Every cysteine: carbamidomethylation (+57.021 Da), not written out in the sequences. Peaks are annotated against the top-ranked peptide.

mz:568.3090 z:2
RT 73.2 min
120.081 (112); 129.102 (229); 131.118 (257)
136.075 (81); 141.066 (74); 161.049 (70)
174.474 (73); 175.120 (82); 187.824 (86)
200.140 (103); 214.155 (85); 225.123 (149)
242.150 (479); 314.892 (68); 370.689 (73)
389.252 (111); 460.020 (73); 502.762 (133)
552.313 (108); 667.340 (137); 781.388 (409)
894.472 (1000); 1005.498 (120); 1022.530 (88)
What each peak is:
mz,ion
175.120,y1
389.252,y3
552.313,y4
667.340,y5
781.388,y6
894.472,y7
1022.530,y8
242.150,b2
1005.498,y8-NH3
502.762,y8-H2O(2+)
225.123,b2-NH3
214.155,a2
136.075,imm Y
Best hit: LQLNDYTLR
Certainty: firm, 99%
PTMs: none
Calculated monoisotopic mass: 1134.6033 Da
From protein: Uncharacterized protein (RvY_18949-1, A0A1D1W7N0)
Position in protein: 716-724
Protein's organism: Ramazzottius varieornatus
Stretches of unproven order: T7-L8

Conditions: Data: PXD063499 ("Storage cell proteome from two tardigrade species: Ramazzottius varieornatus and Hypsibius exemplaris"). The study's record names Ramazzottius varieornatus and Hypsibius exemplaris. Recorded for this sample: material: storage cells; treatment: starved 48 h. Digest: trypsin. The instrument was Orbitrap Exploris 480, and the fragmentation method was HCD.